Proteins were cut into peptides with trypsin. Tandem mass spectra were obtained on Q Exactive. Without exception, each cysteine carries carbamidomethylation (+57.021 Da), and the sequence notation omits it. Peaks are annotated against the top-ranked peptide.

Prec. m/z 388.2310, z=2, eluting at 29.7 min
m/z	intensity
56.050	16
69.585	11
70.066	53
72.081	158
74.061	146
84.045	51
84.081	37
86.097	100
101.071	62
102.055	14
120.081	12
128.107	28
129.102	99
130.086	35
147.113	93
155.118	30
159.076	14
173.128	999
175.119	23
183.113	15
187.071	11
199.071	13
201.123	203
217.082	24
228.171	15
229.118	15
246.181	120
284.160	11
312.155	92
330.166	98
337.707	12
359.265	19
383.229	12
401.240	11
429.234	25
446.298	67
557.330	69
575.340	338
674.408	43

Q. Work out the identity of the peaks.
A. 72.081 (V immonium) | 74.061 (a1) | 84.045 (E-H2O immonium) | 84.081 (K-NH3 immonium) | 86.097 (L/I immonium) | 102.055 (E immonium) | 129.102 (y1-H2O) | 130.086 (y1-NH3) | 147.113 (y1) | 173.128 (a2) | 183.113 (b2-H2O) | 199.071 (internal ES-H2O) | 201.123 (b2) | 217.082 (internal ES) | 228.171 (y2-H2O) | 229.118 (internal VE) | 246.181 (y2) | 312.155 (b3-H2O) | 330.166 (b3) | 337.707 (y6++) | 359.265 (y3) | 429.234 (internal VESI) | 446.298 (y4) | 557.330 (y5-H2O) | 575.340 (y5) | 674.408 (y6)

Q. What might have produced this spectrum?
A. {"TVESIVK": "99%"}

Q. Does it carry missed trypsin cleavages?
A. No missed cleavages.

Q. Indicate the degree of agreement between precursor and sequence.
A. We calculate m/z 388.2316, so the error is -1.6 ppm.